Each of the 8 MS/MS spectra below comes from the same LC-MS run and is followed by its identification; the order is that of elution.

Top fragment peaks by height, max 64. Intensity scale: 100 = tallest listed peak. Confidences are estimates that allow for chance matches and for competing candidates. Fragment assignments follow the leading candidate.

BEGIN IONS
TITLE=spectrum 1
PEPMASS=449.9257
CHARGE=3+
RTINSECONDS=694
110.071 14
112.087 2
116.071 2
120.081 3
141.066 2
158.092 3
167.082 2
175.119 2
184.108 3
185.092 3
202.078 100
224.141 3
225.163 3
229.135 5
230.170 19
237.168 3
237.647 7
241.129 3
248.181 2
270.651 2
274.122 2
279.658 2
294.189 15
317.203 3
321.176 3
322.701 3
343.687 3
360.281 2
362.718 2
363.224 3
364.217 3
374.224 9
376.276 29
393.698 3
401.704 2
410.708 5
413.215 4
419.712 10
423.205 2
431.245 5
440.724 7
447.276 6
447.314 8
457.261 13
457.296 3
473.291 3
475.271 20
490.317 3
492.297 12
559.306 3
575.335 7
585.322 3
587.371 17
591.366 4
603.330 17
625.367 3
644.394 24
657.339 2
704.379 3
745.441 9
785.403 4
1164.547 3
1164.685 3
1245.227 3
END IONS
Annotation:
| m/z | ion |
|---|---|
| 376.276 | y1 |
| 644.394 | y5 |
| 475.271 | b3 |
| 230.170 | whole tag |
| 587.371 | y4 |
| 603.330 | b4 |
| 294.189 | y4 2+ |
| 457.261 | b3-H2O |
| 374.224 | b2 |
| 745.441 | y6 |
| 447.314 | y2 |
| 575.335 | a4 |
| 447.276 | a3 |
| 317.203 | b1 |
| 704.379 | b5 |
| 322.701 | y5 2+ |
| 364.217 | y6-H2O 2+ |
| 585.322 | b4-H2O |
Top hit: [TMT6plex]-SGTQTGGT[Dehydrated]AK[TMT6plex]
Confidence in the match: very likely, 85%
Runners-up: none
Elemental formula: C51[13C]8H100N14[15N]2O19
Matched intensity: 44%

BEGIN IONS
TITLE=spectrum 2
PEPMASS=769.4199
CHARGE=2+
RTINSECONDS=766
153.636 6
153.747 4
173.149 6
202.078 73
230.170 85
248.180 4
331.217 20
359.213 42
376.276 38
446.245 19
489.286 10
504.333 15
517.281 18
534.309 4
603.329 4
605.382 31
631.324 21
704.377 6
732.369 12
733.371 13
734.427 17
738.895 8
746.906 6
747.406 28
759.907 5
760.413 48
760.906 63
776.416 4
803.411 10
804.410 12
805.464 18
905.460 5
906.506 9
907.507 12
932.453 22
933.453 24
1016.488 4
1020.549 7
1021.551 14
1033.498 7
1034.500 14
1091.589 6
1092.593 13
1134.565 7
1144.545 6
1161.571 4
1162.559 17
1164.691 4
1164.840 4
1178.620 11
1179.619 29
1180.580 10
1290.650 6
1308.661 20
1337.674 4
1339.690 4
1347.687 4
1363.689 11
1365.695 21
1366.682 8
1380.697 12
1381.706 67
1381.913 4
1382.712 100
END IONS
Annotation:
| m/z | ion |
|---|---|
| 230.170 | whole tag |
| 760.413 | prec-H2O 2+ isotope |
| 359.213 | b1 |
| 376.276 | y1 |
| 605.382 | y3 |
| 1179.619 | y9 isotope |
| 933.453 | b7 isotope |
| 932.453 | b7 |
| 631.324 | b4 |
| 331.217 | a1 |
| 446.245 | b2 |
| 805.464 | y5 |
| 517.281 | b3 |
| 734.427 | y4 |
| 504.333 | y2 |
| 1021.551 | y7 isotope |
| 1034.500 | b8 isotope |
| 733.371 | b5 isotope |
| 1092.593 | y8 isotope |
| 732.369 | b5 |
| 907.507 | y6 isotope |
| 804.410 | b6 isotope |
| 1178.620 | y9 |
| 803.411 | b6 |
| 489.286 | a3 |
| 906.506 | y6 |
| 1020.549 | y7 |
| 1033.498 | b8 |
| 704.377 | a5 |
| 1091.589 | y8 |
| 759.907 | prec-H2O 2+ |
| 603.329 | a4 |
Top hit: [TMT6plex]-ESANTAETQK[TMT6plex] as its M+1 isotope
Confidence in the match: near certain, 99%
Runners-up: none
Elemental formula: C58[13C]8H111N15[15N]2O24
Matched intensity: 54%

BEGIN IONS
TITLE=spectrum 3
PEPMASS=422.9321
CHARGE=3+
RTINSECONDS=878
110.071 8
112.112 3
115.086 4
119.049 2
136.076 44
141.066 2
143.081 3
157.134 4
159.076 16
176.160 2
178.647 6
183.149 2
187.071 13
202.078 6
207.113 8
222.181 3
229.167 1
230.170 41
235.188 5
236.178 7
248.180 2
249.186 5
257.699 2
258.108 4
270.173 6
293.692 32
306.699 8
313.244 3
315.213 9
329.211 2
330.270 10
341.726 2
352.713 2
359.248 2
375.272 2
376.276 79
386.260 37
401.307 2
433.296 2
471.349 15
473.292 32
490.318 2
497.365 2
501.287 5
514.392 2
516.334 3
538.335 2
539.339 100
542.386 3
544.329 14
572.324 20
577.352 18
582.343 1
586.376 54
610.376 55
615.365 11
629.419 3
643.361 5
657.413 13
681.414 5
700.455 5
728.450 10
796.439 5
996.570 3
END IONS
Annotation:
| m/z | ion |
|---|---|
| 539.339 | y2 |
| 376.276 | y1 |
| 610.376 | y3 |
| 586.376 | b3 |
| 136.076 | immonium Y |
| 230.170 | whole tag |
| 293.692 | b3 2+ |
| 473.292 | internal K[TMT6plex]D |
| 577.352 | y6 2+ |
| 159.076 | internal DA-CO |
| 471.349 | b2 |
| 544.329 | internal K[TMT6plex]DA |
| 187.071 | internal DA |
| 657.413 | b4 |
| 615.365 | internal K[TMT6plex]DAA |
| 728.450 | b5 |
| 236.178 | b2 2+ |
| 270.173 | y2 2+ |
| 700.455 | a5 |
| 681.414 | y4 |
| 796.439 | y5 |
| 258.108 | internal DAA |
| 115.086 | internal AA-CO |
| 629.419 | a4 |
| 143.081 | internal AA |
| 329.211 | b4 2+ |
| 359.248 | y1-NH3 |
Top hit: IK[TMT6plex]DAAYK[TMT6plex]
Confidence in the match: near certain, 99%
Runners-up: none
Elemental formula: C53[13C]8H101N11[15N]2O15
Matched intensity: 76%

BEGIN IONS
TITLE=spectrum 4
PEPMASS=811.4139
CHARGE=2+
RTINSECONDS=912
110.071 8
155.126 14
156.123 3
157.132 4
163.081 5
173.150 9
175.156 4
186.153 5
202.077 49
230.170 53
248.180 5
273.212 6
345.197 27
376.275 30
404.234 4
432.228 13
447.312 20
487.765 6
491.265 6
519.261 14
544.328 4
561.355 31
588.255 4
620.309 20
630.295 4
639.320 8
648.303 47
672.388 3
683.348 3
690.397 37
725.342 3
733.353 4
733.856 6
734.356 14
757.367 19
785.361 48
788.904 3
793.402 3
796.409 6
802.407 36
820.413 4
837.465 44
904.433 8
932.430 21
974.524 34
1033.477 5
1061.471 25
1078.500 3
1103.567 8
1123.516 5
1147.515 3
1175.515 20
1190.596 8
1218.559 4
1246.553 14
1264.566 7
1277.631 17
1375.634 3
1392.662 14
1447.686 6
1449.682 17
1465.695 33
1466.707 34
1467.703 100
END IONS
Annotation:
| m/z | ion |
|---|---|
| 230.170 | whole tag |
| 785.361 | b5 |
| 648.303 | b4 |
| 837.465 | y5 |
| 690.397 | y4 |
| 802.407 | prec-H2O 2+ |
| 974.524 | y6 |
| 561.355 | y3 |
| 376.275 | y1 |
| 345.197 | b1 |
| 1061.471 | b7 |
| 932.430 | b6 |
| 1175.515 | b8 |
| 447.312 | y2 |
| 620.309 | a4 |
| 757.367 | a5 |
| 1277.631 | y9 |
| 1246.553 | b9 |
| 519.261 | b3 |
| 432.228 | b2 |
| 904.433 | a6 |
| 110.071 | immonium H |
| 639.320 | y9 2+ |
| 1190.596 | y8 |
| 1103.567 | y7 |
| 487.765 | y6 2+ |
| 491.265 | a3 |
| 1033.477 | a7 |
| 588.255 | b8 2+ |
| 630.295 | b4-H2O |
| 404.234 | a2 |
| 544.328 | y3-NH3 |
| 1218.559 | a9 |
| 672.388 | y4-H2O |
| 1147.515 | a8 |
Top hit: [TMT6plex]-DSSEHFENAK[TMT6plex]
Confidence in the match: near certain, 99%
Runners-up: none
Elemental formula: C64[13C]8H110N16[15N]2O24
Matched intensity: 64%
Termini: one end was not made by the enzyme

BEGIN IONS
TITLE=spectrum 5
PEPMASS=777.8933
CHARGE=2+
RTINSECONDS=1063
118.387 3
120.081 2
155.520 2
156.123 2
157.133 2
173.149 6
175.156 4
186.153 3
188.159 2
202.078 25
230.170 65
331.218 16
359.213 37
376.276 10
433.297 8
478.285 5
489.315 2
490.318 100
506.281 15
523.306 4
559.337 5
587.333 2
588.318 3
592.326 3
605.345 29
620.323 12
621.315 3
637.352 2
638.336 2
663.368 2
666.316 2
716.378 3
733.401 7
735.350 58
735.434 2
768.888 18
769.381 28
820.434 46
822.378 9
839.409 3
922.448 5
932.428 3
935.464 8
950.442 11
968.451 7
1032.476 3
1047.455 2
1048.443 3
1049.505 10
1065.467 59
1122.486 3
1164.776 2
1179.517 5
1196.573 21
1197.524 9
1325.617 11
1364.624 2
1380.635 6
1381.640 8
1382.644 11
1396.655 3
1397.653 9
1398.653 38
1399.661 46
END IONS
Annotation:
| m/z | ion |
|---|---|
| 490.318 | y3 |
| 230.170 | whole tag |
| 1065.467 | b7 |
| 735.350 | b4 |
| 820.434 | y6 |
| 359.213 | b1 |
| 605.345 | y4 |
| 769.381 | prec-NH3 2+ |
| 1196.573 | y9 |
| 768.888 | prec-H2O 2+ |
| 331.218 | a1 |
| 506.281 | b2 |
| 620.323 | b3 |
| 950.442 | b6 |
| 376.276 | y1 |
| 1049.505 | y8 |
| 822.378 | b5 |
| 433.297 | y2 |
| 935.464 | y7 |
| 733.401 | y5 |
| 922.448 | a6 |
| 1179.517 | b9 |
| 478.285 | a2 |
| 1048.443 | b7-NH3 |
| 716.378 | y5-NH3 |
| 1122.486 | b8 |
| 1032.476 | y8-NH3 |
| 588.318 | y4-NH3 |
| 932.428 | b6-H2O |
| 592.326 | a3 |
| 1047.455 | b7-H2O |
| 120.081 | immonium F |
| 587.333 | y4-H2O |
Top hit: [TMT6plex]-EFNDSQN[Deamidated]GGK[TMT6plex]
Confidence in the match: near certain, 99%
Runners-up: none
Elemental formula: C60[13C]8H105N15[15N]2O24
Matched intensity: 73%

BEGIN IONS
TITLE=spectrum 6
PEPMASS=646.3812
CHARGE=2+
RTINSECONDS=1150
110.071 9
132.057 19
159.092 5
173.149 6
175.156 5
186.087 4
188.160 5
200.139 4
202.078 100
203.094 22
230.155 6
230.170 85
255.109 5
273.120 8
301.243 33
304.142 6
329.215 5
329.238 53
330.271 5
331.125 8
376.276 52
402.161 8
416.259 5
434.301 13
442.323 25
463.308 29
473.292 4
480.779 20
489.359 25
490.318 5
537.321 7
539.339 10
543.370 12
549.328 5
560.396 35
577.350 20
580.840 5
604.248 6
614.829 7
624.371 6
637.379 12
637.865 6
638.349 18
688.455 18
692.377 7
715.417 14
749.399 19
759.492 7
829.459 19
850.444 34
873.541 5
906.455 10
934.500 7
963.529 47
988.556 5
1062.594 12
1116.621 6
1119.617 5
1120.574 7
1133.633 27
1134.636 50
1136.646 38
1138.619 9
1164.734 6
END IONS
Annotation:
| m/z | ion |
|---|---|
| 230.170 | whole tag |
| 329.238 | b1 |
| 376.276 | y1 |
| 963.529 | y7 |
| 850.444 | y6 |
| 301.243 | a1 |
| 463.308 | y2 |
| 442.323 | b2 |
| 577.350 | y3 |
| 829.459 | b6 |
| 749.399 | y5 |
| 715.417 | b5 |
| 543.370 | b3 |
| 637.379 | prec-H2O 2+ |
| 692.377 | y4 |
| 637.865 | prec-NH3 2+ |
Top hit: [TMT6plex]-VITGN[Deamidated]NSK[TMT6plex]
Confidence in the match: very likely, 90%
Runners-up: none
Elemental formula: C50[13C]8H100N12[15N]2O18
Matched intensity: 43%

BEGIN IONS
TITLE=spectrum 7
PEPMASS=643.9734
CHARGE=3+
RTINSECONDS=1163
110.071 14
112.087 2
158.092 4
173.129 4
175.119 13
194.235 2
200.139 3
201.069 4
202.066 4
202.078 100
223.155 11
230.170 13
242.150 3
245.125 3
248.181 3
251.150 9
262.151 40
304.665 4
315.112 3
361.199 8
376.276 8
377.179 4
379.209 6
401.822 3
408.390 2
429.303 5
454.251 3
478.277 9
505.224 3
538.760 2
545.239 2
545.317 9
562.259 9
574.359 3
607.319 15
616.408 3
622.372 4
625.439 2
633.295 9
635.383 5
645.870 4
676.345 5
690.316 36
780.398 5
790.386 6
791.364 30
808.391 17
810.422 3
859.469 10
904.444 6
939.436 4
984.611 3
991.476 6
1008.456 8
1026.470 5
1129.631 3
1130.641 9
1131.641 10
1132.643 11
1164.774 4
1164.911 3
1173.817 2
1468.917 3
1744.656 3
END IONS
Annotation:
| m/z | ion |
|---|---|
| 262.151 | y2 |
| 690.316 | y7 |
| 791.364 | y8 |
| 808.391 | b7 |
| 607.319 | b5 |
| 110.071 | immonium H |
| 175.119 | y1 |
| 223.155 | a2 |
| 251.150 | b2 |
| 478.277 | b4 |
| 633.295 | y6 |
| 562.259 | y5 |
| 1008.456 | b9-H2O |
| 361.199 | b3-H2O |
| 904.444 | y9 |
| 790.386 | b7-H2O |
| 991.476 | y10 |
| 379.209 | b3 |
| 676.345 | b6-H2O |
| 1026.470 | b9 |
| 780.398 | a7 |
| 377.179 | y3 |
| 158.092 | y1-NH3 |
| 939.436 | b8 |
| 245.125 | y2-NH3 |
| 505.224 | b9-NH3 2+ |
| 242.150 | internal IQ |
| 112.087 | immonium R-NH3 |
Top hit: HIQVESNMSLTGANADSR
Confidence in the match: near certain, 99%
Runners-up: none
Elemental formula: C77H128N26O30S
Matched intensity: 53%

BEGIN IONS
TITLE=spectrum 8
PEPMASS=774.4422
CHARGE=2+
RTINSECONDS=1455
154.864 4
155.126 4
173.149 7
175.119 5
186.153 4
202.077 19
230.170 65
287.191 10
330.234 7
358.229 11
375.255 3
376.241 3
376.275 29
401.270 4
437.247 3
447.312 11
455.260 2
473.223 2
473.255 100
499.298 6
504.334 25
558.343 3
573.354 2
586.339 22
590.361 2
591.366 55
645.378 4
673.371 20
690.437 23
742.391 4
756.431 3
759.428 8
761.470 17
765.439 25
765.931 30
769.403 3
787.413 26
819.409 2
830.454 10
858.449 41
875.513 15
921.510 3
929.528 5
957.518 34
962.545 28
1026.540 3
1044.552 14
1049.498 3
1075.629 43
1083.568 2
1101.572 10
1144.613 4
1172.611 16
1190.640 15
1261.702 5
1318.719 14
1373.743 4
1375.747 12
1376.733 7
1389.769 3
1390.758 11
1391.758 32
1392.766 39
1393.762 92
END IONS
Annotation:
| m/z | ion |
|---|---|
| 473.255 | b3 |
| 230.170 | whole tag |
| 591.366 | y4 |
| 1075.629 | y9 |
| 858.449 | b7 |
| 957.518 | b8 |
| 765.931 | prec-NH3 2+ |
| 376.275 | y1 |
| 962.545 | y8 |
| 787.413 | b6 |
| 765.439 | prec-H2O 2+ |
| 504.334 | y3 |
| 690.437 | y5 |
| 586.339 | b4 |
| 673.371 | b5 |
| 761.470 | y6 |
| 1172.611 | b11 |
| 875.513 | y7 |
| 1044.552 | b9 |
| 447.312 | y2 |
| 358.229 | b2 |
| 830.454 | a7 |
| 1101.572 | b10 |
| 287.191 | b1 |
| 330.234 | a2 |
| 929.528 | a8 |
| 1261.702 | y11 |
| 645.378 | a5 |
| 1144.613 | a11 |
| 558.343 | a4 |
| 769.403 | b6-H2O |
| 1026.540 | b9-H2O |
| 1083.568 | b10-H2O |
| 573.354 | y4-H2O |
Top hit: [TMT6plex]-GADLSNAVSGAK[TMT6plex]
Confidence in the match: near certain, 99%
Runners-up: none
Elemental formula: C60[13C]8H116N16[15N]2O22
Matched intensity: 69%
Termini: one end was not made by the enzyme

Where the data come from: Source organism: Chryseobacterium sp. P567. The enzyme used for digestion was trypsin. Instrument: Orbitrap Exploris 480; fragmentation: HCD.